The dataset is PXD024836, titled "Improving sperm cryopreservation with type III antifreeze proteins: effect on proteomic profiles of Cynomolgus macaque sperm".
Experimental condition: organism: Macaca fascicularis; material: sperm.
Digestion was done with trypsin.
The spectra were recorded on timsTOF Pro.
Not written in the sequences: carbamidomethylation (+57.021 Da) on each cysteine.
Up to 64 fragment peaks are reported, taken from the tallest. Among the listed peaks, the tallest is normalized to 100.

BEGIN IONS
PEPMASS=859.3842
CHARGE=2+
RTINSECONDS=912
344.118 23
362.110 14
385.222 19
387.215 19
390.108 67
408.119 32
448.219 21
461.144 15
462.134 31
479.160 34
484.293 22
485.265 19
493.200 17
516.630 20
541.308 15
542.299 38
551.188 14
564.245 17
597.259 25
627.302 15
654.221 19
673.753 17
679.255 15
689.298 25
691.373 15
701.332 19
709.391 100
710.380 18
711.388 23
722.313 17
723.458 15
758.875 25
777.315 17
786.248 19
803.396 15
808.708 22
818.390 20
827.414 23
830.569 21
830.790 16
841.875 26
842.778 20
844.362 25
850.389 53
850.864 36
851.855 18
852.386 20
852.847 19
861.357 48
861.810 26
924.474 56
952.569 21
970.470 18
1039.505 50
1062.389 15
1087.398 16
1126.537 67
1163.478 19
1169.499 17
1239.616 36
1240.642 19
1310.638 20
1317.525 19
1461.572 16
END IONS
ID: EMM[Oxidation]ALSDNTPAGVTHK (confidence 0.70); or EM[Oxidation]MALSDNTPAGVTHK (confidence 0.25)
Marked peaks, assuming the first:
- y3, 385.222
- b3-H2O, 390.108
- b3, 408.119
- b4-H2O, 461.144
- b4, 479.160
- y4, 484.293
- y5, 541.308
- y7-H2O, 691.373
- y7, 709.391
- prec-H2O²⁺, 850.389
- prec-NH3²⁺, 850.864
- y9, 924.474
- y10, 1039.505
- y11, 1126.537
- y12, 1239.616
- y13, 1310.638